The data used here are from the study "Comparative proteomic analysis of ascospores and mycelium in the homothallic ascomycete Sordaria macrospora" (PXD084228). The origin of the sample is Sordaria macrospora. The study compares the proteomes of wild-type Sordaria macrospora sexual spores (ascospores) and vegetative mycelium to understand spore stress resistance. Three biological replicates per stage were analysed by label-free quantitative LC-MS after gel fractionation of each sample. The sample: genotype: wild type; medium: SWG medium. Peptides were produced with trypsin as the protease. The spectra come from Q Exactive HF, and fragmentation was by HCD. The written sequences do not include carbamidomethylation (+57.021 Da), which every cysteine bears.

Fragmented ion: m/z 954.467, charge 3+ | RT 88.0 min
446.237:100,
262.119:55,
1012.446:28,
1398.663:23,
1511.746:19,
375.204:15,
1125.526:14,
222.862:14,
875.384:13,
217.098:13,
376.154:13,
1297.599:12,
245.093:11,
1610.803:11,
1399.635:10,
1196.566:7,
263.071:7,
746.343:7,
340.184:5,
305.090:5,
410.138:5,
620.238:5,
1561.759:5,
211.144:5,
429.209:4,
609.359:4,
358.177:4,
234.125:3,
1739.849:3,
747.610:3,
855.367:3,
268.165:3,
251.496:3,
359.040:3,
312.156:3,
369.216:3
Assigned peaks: y4 (446.237) | y7 +AND (746.343) | y8 +E (875.384) | y9 +H (1012.446) | y10 +L (1125.526) | y11 +A (1196.566) | y12 +T (1297.599) | y13 +T (1398.663) | y14 +L (1511.746) | y15 +V (1610.803) | y16 +E (1739.849) | b2 +FN (262.119) | b3 +L (375.204) | b7 (855.367) | y4-NH3 (429.209) | b2-NH3 (245.093) | b3-NH3 (358.177) | b5-NH3 (620.238) | a2 (234.125) | internal-PL (211.144) | internal-M[Oxidation]D (263.071) | internal-GPL (268.165) | internal-PLE (340.184) | internal-LM[Oxidation]D (376.154) | internal-M[Oxidation]DF (410.138)
Best candidate: FNLM[Oxidation]DFAGPLEVLTTALHEANDPSSR, probability 0.99
PTMs: oxidation on M4
Calculated mass: 2860.3702 Da
Explained intensity: 85%
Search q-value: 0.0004
Order not fixed by the main ion series: F1-N2, M4-A7, G8-L10, A20-D22, P23-R26